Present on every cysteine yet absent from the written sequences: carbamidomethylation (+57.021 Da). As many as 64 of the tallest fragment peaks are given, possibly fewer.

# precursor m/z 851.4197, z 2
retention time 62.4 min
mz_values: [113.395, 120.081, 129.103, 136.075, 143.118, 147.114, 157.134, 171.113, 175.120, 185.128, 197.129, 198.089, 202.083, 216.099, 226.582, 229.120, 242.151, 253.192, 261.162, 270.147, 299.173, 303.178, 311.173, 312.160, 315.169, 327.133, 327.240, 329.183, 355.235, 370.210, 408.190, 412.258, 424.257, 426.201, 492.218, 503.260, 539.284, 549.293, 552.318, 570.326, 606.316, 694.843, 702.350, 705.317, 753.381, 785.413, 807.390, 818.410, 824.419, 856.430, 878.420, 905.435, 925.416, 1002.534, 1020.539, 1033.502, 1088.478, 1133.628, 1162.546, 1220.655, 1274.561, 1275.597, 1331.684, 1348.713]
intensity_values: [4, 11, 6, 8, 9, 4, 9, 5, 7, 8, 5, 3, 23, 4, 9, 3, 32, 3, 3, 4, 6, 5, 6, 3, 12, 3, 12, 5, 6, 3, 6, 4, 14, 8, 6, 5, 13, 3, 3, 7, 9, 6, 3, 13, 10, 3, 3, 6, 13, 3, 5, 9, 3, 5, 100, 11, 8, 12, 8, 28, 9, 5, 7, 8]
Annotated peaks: 147.114 [y1 +K]; 408.190 [y3 +TC]; 925.416 [y8]; 1088.478 [y9 +Y]; 1274.561 [y11 +SV]; 202.083 [b2 +SN]; 315.169 [b3 +L]; 129.103 [y1-H2O]; 503.260 [y4-H2O]; 136.075 [imm(Y)]
Peptide: SNLLSVYADMSLTCK [90%]
Bonds covered: 7 of 14
Observed mass: 1700.825 Da
Residues whose order the peaks leave open: S1-N2, S5-V6, A8-L12, T13-C14

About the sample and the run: Species sampled: Arabidopsis thaliana. Sample details: strain: Col-0; genotype: wild type; treatment: 15N metabolic labelling. The digesting enzyme was trypsin. MS2 spectra: HCD, acquired on Orbitrap Exploris 240.